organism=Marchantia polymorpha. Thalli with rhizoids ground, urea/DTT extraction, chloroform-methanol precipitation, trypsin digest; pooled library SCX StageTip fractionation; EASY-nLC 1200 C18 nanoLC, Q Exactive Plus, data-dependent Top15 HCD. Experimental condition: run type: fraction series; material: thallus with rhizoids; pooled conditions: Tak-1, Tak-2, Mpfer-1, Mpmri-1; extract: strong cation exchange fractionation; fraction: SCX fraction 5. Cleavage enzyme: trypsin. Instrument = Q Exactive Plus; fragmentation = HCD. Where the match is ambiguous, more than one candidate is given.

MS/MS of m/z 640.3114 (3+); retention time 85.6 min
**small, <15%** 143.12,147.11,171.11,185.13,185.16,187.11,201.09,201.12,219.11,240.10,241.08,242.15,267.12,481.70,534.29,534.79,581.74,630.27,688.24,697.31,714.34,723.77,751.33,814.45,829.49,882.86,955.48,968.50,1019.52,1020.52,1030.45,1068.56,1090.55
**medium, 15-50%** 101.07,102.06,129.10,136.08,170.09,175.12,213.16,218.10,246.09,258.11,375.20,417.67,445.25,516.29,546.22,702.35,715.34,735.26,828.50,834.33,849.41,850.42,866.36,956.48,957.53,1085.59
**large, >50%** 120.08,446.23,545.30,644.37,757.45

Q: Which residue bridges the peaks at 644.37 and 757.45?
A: Spacing 113.08 -> leucine or isoleucine (L/I), residue mass 113.08.

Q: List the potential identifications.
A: NMTDSDAVQEALVVAAER
Confidence: 99%

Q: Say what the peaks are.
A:
* 545.30 = y5
* 644.37 = y6
* 446.23 = y4
* 757.45 = y7
* 175.12 = y1
* 101.07 = imm Q
* 957.53 = y9
* 218.10 = a2
* 828.50 = y8
* 258.11 = int QE
* 246.09 = b2
* 375.20 = y3
* 102.06 = imm E
* 735.26 = b7
* 213.16 = int LV
* 834.33 = b8
* 1085.59 = y10
* 534.79 = y10-H2O 2+ iso1
* 143.12 = int AV-CO
* 534.29 = y10-H2O 2+
* 171.11 = int AV
* 201.09 = int EA
* 185.16 = int LV-CO
* 1068.56 = y10-NH3
* 240.10 = int QE-H2O
* 242.15 = int VAA
* 185.13 = int AL

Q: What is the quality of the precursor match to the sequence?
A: We calculate m/z 640.3107, so the error is +1.1 ppm.

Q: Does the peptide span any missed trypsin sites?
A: No.

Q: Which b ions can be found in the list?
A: b2, b7 and b8.

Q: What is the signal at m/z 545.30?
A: You are looking at y5 at m/z 545.30, which corresponds to the last 5 residues (VAAER), charge 1+.